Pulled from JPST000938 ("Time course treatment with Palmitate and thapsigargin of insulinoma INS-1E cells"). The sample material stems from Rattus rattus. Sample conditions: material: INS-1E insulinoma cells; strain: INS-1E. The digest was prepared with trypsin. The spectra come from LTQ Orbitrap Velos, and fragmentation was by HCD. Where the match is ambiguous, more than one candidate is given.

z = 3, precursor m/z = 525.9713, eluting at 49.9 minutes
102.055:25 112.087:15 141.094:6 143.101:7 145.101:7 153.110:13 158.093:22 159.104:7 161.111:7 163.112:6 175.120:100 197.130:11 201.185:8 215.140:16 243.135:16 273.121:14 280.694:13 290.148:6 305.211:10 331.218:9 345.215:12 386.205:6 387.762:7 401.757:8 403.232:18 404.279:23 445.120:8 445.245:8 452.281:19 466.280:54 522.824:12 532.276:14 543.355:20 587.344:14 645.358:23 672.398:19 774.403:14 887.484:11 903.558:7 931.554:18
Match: [+304.2054]-VRELELELDR
ID confidence: confident, 99%
Runners-up: none found
Mods: an iTRAQ 8-plex tag on the N-terminus
Molecular formula: C61[13C]7H118N19[15N]O22
Calculated mass: 1574.8935 Da
Mass error: -0.9 ppm
Backbone bonds with an ion: 9 of 9
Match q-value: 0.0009
Source protein: Protein HEXIM1 (Hexim1, Q5M9G1)
Position in protein: 319-328
Neutral mass: 1574.892 Da
Interpreted peaks: 102.06 = imm. E; 112.09 = imm. R-NH3; 158.09 = y1-NH3; 175.12 = y1; 215.14 = int EL-CO; 243.14 = int EL; 273.12 = y2-NH3; 280.69 = b2++; 290.15 = y2; 305.21 = whole tag; 345.22 = b3++; 386.21 = y3-NH3; 401.76 = b4++; 403.23 = y3; 404.28 = b1; 466.28 = b5++; 522.82 = b6++; 532.28 = y4; 543.36 = b2-NH3; 587.34 = b7++; 645.36 = y5; 672.40 = b3-NH3; 774.40 = y6; 887.48 = y7; 903.56 = a5; 931.55 = b5